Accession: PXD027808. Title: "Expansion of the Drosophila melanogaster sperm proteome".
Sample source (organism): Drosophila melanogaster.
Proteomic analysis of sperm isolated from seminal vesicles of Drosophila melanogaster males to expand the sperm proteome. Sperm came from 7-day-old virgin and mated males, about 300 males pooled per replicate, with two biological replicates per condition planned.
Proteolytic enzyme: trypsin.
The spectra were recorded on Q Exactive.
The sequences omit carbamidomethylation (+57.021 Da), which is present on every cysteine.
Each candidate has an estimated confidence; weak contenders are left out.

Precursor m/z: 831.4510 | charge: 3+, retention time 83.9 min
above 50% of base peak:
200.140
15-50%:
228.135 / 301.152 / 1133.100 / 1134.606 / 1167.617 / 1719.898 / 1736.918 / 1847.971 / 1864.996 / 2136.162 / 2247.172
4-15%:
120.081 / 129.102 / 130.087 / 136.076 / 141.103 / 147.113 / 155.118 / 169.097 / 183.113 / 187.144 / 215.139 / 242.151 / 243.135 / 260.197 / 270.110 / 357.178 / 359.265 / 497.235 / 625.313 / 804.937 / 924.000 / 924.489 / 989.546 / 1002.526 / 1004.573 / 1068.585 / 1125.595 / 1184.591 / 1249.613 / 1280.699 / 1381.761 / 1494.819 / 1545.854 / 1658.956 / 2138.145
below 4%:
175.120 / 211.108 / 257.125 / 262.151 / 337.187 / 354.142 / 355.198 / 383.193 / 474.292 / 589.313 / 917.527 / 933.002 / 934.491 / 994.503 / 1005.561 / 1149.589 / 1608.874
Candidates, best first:
- NIEGTIQQNLTLYSSLKDDVIK | 90%
Modified residues: none
Molecular formula: C109H182N28O38
Theoretical neutral mass: 2491.3170 Da
Matched intensity: 75%
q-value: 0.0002
Measured neutral mass: 2491.331 Da
Matched peaks:
ion	m/z
y1-H2O	129.10
y1-NH3	130.09
Y immonium	136.08
y1	147.11
internal-TI-CO	187.14
a2	200.14
b2-NH3	211.11
internal-TI	215.14
b2	228.14
internal-IQ	242.15
internal-IE	243.14
internal-QQ	257.13
y2	260.20
b3	357.18
y3	359.27
y4	474.29
b5-H2O	497.24
y5	589.31
y14 2+	804.94
y8	917.53
y16-H2O 2+	924.00
y16-NH3 2+	924.49
y16 2+	933.00
y17 2+	989.55
y9	1004.57
y19 2+	1068.59
y20 2+	1133.10
y10	1167.62
y11	1280.70
y12	1381.76
y13	1494.82
y14	1608.87
y15-NH3	1719.90
y15	1736.92
y16-NH3	1847.97
y16	1865.00
y19	2136.16
y20-H2O	2247.17